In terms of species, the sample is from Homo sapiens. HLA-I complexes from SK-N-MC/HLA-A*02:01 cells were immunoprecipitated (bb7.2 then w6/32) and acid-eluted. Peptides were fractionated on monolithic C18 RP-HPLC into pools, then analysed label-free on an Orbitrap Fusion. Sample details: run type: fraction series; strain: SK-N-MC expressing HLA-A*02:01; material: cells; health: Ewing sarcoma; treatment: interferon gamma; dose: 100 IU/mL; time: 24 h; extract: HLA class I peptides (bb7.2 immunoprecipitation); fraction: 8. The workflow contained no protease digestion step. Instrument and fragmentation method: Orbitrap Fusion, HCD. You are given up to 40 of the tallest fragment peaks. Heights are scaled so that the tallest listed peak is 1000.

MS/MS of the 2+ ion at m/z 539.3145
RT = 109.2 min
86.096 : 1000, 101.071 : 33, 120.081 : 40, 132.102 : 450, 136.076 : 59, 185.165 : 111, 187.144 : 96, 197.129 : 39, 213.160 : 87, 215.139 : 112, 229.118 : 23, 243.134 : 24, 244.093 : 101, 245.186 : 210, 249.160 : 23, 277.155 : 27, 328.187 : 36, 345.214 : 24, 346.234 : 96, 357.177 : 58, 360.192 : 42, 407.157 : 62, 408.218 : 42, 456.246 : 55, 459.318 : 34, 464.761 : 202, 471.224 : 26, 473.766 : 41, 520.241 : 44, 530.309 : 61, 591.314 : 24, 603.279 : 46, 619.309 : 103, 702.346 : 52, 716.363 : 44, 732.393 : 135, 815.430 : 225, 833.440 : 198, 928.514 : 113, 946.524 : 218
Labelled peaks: 132.10 -> y1; 245.19 -> y2; 346.23 -> y3; 459.32 -> y4; 213.16 -> b2; 328.19 -> b3; 456.25 -> b4; 619.31 -> b5; 732.39 -> b6; 833.44 -> b7; 946.52 -> b8; 815.43 -> b7-18; 928.51 -> b8-18; 185.17 -> a2; 591.31 -> a5; 530.31 -> p-18^2+; 187.14 -> internal LT-28; 197.13 -> internal LT-18; 215.14 -> internal LT; 229.12 -> internal LD; 244.09 -> internal DQ; 249.16 -> internal YL-28; 277.16 -> internal YL; 357.18 -> internal LDQ; 407.16 -> internal DQY; 520.24 -> internal LDQY; 86.10 -> immonium L/I; 101.07 -> immonium Q; 136.08 -> immonium Y
Best hit: VLDQYLTLL (possible, 60%); alternatively GGEIYVLTLI (possible, 40%)
Precursor neutral mass: 1076.614 Da